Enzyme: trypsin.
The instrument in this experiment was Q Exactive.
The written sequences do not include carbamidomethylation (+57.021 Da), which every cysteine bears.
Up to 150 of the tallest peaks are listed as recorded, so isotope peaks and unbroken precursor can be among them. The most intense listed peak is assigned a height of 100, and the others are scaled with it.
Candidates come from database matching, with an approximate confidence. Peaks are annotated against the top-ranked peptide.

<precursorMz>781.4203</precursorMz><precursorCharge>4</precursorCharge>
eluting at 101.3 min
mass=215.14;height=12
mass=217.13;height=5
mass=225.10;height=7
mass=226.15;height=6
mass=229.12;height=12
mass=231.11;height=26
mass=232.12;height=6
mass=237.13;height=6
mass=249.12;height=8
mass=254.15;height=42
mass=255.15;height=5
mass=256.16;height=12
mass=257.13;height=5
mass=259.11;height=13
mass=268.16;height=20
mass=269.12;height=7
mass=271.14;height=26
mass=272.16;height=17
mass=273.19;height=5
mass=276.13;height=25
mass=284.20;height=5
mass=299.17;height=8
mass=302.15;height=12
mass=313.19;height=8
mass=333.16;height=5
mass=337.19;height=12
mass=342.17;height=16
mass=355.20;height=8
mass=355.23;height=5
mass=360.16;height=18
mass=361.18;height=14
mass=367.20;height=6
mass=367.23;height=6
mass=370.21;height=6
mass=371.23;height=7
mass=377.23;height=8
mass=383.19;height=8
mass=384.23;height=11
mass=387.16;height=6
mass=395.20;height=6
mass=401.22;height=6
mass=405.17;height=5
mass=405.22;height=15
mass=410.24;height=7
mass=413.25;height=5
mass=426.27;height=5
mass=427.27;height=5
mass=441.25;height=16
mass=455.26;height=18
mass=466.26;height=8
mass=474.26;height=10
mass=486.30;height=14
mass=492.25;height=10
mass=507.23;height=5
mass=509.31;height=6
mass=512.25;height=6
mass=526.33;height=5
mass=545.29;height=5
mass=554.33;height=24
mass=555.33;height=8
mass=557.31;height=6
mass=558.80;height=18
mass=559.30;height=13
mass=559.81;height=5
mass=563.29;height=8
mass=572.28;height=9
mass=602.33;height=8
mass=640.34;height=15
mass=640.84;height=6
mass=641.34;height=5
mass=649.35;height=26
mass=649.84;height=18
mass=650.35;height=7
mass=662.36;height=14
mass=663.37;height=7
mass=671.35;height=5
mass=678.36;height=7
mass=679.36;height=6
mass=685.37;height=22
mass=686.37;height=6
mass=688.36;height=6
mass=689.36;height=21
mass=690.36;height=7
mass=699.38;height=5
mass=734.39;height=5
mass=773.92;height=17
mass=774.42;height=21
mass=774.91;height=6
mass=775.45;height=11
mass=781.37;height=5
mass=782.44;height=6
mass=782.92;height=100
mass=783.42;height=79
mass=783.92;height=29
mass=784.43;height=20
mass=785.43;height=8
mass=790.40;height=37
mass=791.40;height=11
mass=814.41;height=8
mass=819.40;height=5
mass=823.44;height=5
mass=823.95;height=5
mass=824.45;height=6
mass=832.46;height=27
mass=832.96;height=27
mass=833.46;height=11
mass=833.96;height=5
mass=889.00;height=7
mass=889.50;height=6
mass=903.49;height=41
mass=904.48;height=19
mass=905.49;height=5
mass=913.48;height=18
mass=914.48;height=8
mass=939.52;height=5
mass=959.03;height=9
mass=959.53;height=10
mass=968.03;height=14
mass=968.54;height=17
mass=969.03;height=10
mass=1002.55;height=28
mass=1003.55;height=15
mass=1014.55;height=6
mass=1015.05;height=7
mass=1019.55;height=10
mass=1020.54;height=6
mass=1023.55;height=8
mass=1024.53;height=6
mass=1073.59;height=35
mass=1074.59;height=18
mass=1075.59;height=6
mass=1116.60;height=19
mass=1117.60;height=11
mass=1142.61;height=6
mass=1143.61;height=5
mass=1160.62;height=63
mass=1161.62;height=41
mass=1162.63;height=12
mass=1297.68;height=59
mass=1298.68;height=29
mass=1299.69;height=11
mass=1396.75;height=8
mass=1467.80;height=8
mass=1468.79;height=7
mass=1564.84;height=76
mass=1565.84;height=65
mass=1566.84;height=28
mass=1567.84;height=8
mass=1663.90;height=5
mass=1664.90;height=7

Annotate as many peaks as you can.
361.18 -> y3, 474.26 -> y4, 602.33 -> y5, 689.36 -> y6, 790.40 -> y7, 903.49 -> y8, 1002.55 -> y9, 1073.59 -> y10, 1160.62 -> y11, 1297.68 -> y12, 649.35 -> y12(2+), 1396.75 -> y13, 1467.80 -> y14, 734.39 -> y14(2+), 1564.84 -> y15, 1663.90 -> y16, 832.46 -> y16(2+), 889.00 -> y17(2+), 939.52 -> y18(2+), 968.03 -> y19(2+), 256.16 -> b3, 384.23 -> b4, 455.26 -> b5, 554.33 -> b6, 685.37 -> b7, 913.48 -> b9, 671.35 -> y6-H2O, 1142.61 -> y11-H2O, 640.34 -> y12-H2O(2+), 773.92 -> y15-H2O(2+), 774.42 -> y15-NH3(2+), 823.44 -> y16-H2O(2+), 959.03 -> y19-H2O(2+), 1023.55 -> y20-NH3(2+), 367.20 -> b4-NH3, 427.27 -> a5, 526.33 -> a6, 215.14 -> int. TI, 225.10 -> int. HS, 229.12 -> int. VE, 231.11 -> int. VM, 237.13 -> int. VH, 254.15 -> int. GTI-H2O, 268.16 -> int. VPA, 271.14 -> int. AAQ, 272.16 -> int. GTI, 276.13 -> int. FQ, 284.20 -> int. AVL, 299.17 -> int. QAV, 302.15 -> int. AVM, 333.16 -> int. FQG, 342.17 -> int. AAQA, 360.16 -> int. MVE, 367.23 -> int. VPAV, 370.21 -> int. AQAV, 371.23 -> int. GTIV, 387.16 -> int. EFQ-H2O, 395.20 -> int. AVHS, 401.22 -> int. AVMV, 405.17 -> int. EFQ, 405.22 -> int. PAVH, 492.25 -> int. PAVHS, 507.23 -> int. MVEF, 563.29 -> int. PAVHSA, 232.12 -> int. VM 13C, 255.15 -> int. GTI-H2O 13C, 555.33 -> b6 13C, 640.84 -> y12-H2O(2+) 13C, 641.34 -> y12-H2O(2+) 13C2, 649.84 -> y12(2+) 13C, 650.35 -> y12(2+) 13C2, 686.37 -> b7 13C, 690.36 -> y6 13C, 774.91 -> y15-NH3(2+) 13C, 791.40 -> y7 13C, 823.95 -> y16-H2O(2+) 13C, 824.45 -> y16-H2O(2+) 13C2, 832.96 -> y16(2+) 13C, 833.46 -> y16(2+) 13C2, 833.96 -> y16(2+) 13C3, 889.50 -> y17(2+) 13C, 904.48 -> y8 13C, 905.49 -> y8 13C2, 914.48 -> b9 13C, 959.53 -> y19-H2O(2+) 13C, 968.54 -> y19(2+) 13C, 1003.55 -> y9 13C, 1074.59 -> y10 13C, 1075.59 -> y10 13C2, 1161.62 -> y11 13C, 1162.63 -> y11 13C2, 1298.68 -> y12 13C, 1299.69 -> y12 13C2, 1565.84 -> y15 13C, 1566.84 -> y15 13C2, 1567.84 -> y15 13C3, 1664.90 -> y16 13C

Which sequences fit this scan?
LAAQAVMVEFQGTIVPAVHSAVLTSQIGER (0.99)

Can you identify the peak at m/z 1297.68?
You are looking at y12 at m/z 1297.68, which corresponds to the last 12 residues (HSAVLTSQIGER), charge 1+.